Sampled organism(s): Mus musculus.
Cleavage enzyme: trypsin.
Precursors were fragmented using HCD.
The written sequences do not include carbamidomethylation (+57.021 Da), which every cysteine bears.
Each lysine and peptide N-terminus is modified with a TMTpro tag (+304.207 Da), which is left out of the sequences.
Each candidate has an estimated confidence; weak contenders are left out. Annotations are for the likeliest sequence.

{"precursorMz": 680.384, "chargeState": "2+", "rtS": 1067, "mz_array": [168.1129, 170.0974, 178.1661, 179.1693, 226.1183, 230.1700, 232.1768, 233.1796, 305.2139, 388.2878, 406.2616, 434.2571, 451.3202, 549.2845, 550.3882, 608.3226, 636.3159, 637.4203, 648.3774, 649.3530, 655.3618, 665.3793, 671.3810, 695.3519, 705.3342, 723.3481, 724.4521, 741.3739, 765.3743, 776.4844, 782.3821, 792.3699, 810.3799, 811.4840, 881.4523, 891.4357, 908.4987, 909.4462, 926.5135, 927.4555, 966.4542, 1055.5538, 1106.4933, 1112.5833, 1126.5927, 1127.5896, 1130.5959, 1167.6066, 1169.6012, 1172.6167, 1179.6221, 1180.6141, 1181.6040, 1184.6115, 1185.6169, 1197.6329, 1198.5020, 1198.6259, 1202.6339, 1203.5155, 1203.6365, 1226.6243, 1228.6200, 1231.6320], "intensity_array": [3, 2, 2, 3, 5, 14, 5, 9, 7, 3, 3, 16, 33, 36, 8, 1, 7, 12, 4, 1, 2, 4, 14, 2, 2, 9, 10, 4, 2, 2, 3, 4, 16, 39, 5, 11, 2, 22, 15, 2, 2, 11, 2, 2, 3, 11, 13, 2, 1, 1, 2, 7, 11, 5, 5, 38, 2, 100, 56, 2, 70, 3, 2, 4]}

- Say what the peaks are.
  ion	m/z
cleaved tag	305.2139
a1	406.2616
b1	434.2571
y1	451.3202
b2	549.2845
y2	550.3882
a3	608.3226
b3	636.3159
y3	637.4203
prec-18^2+	671.3810
a4	695.3519
b4-18	705.3342
b4	723.3481
y4	724.4521
a5	782.3821
b5-18	792.3699
b5	810.3799
y5	811.4840
a6	881.4523
b6-18	891.4357
y6-18	908.4987
b6	909.4462
y6	926.5135

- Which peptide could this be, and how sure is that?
  EDSSSVK, probability 99%

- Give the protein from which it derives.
  Synergin gamma (Synrg, Q5SV85), residues 797 to 803.